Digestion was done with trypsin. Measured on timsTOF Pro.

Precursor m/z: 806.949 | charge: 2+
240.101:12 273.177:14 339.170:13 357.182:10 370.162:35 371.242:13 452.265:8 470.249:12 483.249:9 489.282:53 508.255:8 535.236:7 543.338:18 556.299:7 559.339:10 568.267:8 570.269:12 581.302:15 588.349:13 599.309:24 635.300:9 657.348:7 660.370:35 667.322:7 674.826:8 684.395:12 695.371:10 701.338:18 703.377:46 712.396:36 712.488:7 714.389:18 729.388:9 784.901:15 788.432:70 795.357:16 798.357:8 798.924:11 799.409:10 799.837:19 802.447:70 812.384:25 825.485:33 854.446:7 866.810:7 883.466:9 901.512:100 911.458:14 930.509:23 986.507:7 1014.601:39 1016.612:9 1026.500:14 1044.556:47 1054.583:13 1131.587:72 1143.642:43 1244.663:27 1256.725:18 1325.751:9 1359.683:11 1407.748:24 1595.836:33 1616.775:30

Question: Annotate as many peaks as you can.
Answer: y3 +VPR = 371.242, y6 +TST = 660.370, y7 +Q = 788.432, y8 +I = 901.512, y9 +I = 1014.601, y10 +E = 1143.642, y11 +L = 1256.725, b3 +EQV = 357.182, b5 +LE = 599.309, b6 +I = 712.396, b7 +I = 825.485, b9 +QT = 1054.583, b2-H2O = 240.101, b3-H2O = 339.170, b5-H2O = 581.302, b6-NH3 = 695.371, a6 = 684.395

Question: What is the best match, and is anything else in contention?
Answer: EQVLEIIQTSTVPR
Estimated probability: 0.99

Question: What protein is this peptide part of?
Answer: PDZ domain-containing protein (L914_04065, W2NUZ8), residues 438 to 451; the same sequence is also encoded elsewhere (other genes: 4).